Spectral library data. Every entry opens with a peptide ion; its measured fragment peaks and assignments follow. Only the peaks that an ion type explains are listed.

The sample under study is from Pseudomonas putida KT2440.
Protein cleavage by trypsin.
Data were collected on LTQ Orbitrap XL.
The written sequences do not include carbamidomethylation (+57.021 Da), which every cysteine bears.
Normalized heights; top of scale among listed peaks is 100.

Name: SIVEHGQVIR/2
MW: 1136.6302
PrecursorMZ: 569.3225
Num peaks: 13
86.097 55 imm L/I
110.071 17 imm H
173.128 100 a2
175.118 71 y1
201.123 94 b2
300.191 12 b3
355.207 54 y6++
419.730 13 y7++
469.263 57 y8++
572.351 56 y5
709.408 53 y6
838.453 45 y7
937.515 41 y8
Confidence: 0.99

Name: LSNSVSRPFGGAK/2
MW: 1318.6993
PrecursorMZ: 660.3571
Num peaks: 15
129.102 61 y1-H2O
130.086 23 y1-NH3
147.113 61 y1
173.128 14 a2
201.123 8 b2
560.298 71 y11++
576.313 9 y6
603.816 100 y12++
651.351 14 prec-H2O++
651.853 49 prec-NH3++
819.446 60 y8
918.506 15 y9
1005.542 19 y10
1119.584 16 y11
1173.614 7 b12
Confidence: 0.99